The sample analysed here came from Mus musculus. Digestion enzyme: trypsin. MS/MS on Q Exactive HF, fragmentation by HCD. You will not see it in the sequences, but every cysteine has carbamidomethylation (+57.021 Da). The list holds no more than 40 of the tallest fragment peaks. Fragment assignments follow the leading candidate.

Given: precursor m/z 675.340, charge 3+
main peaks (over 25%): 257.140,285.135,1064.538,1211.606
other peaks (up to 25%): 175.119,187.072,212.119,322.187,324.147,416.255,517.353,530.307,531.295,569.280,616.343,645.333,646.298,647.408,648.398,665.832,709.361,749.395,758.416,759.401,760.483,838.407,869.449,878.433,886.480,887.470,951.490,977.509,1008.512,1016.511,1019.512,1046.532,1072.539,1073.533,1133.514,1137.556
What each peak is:
175.12  y1 +R
530.31  y4 +NLQ
645.33  y5 +D
758.42  y6 +I
887.47  y7 +Q[Deamidated]
1016.51  y8 +E
1073.53  y9 +G
709.36  b7
838.41  b8 +E
951.49  b9 +L
1008.51  b10 +G
1137.56  b11 +E
569.28  b11^2
257.14  y4-NH3^2
869.45  y7-H2O
Candidate peptides: {"KHADSVAELGEQ[Deamidated]IDNLQR": 0.85, "KHADSVAELGEQIDNLQR picked at isotope +1": 0.10}
Modified residues: deamidation on Q12; Bonds covered: 9 of 17; Measured neutral mass: 2022.998 Da; Order taken from the database: K1-A7, N15-Q17